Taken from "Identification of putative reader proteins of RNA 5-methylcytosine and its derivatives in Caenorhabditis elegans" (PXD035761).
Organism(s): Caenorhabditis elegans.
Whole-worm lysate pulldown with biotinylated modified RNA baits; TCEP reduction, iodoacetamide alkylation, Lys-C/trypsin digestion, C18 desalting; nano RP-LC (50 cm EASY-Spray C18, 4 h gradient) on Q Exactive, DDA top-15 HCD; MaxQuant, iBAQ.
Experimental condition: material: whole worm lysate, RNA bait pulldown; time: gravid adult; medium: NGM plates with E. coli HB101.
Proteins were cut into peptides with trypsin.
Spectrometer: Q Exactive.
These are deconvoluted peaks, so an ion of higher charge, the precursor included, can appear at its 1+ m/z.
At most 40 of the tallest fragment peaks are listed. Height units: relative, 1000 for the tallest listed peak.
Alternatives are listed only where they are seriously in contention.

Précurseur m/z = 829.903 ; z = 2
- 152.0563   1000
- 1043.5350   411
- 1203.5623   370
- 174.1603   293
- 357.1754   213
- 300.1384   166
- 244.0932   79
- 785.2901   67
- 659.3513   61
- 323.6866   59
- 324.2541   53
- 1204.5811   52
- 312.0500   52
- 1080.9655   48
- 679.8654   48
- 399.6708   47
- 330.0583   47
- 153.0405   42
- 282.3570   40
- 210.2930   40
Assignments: 1043.5350 is y10+, 1203.5623 is y11+, 244.0932 is b3+, 357.1754 is b4+
Putative IDs:
#1 AGDLVC(+57.02)PAC(+57.02)GLVVGDR: good
PTMs: carbamidomethylation on C6 and carbamidomethylation on C9
Elemental formula: C68H115N21O23S2
Calculated monoisotopic mass: 1657.7916 Da
Bond coverage: 4 of 15
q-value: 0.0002
Source protein: Transcription initiation factor IIB (ttb-1, O16991)
Organism: Caenorhabditis elegans
Order taken from the database: A1-D3, P7-R16